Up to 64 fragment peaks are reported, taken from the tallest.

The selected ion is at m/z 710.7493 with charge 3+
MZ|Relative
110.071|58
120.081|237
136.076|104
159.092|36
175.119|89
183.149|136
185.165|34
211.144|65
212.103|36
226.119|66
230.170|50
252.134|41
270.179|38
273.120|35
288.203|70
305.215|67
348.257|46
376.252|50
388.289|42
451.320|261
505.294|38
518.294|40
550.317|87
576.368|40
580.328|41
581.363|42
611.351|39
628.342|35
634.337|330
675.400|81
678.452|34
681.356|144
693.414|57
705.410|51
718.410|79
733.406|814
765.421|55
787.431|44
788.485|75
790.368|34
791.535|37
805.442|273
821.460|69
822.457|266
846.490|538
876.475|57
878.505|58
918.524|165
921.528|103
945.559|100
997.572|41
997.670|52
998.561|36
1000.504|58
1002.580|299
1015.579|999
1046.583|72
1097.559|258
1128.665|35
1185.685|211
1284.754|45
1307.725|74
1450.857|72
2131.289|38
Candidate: (tmtpro)-AEEVLVGLPLSSITEIR (confidence 0.99)
Modified residues: a TMTpro tag on the N-terminus; Formula: C89[13C]7H165N21[15N]2O30; Precursor mass error: -0.4 ppm; Explained intensity: 61%; Cleavages seen: 14 of 16; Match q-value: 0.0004; Source protein: Synaptosomal-associated protein 47 (Snap47, Q6P6S0); Position in protein: 41-57; Taxon: Rattus norvegicus; Residues whose order the peaks leave open: S12-I13, T14-E15
Matched peaks: y9 at 1015.58, b4 at 733.41, b5 at 846.49, b3 at 634.34, b7 at 1002.58, y7 at 805.44, y11 at 1185.69, y8 at 918.52, internal-LP-CO at 183.15, b6 at 945.56, y1 at 175.12, y6 at 718.41, y2 at 288.20, tag ion at 305.22, internal-LP at 211.14, a4 at 705.41, b1 at 376.25, a1 at 348.26, y12 at 1284.75, y7-H2O at 787.43, y9-H2O at 997.57, y4 at 518.29, internal-LVG at 270.18, b2 at 505.29, y9-NH3 at 998.56, y10 at 1128.67

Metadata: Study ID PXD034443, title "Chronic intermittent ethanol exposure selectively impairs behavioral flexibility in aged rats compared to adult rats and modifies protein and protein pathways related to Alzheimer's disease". Sample from Rattus norvegicus. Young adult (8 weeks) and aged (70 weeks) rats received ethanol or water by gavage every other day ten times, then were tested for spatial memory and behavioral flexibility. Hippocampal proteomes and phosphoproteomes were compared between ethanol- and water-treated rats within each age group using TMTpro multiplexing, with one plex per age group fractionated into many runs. The proteins had been digested by trypsin. Source instrument: Q Exactive HF.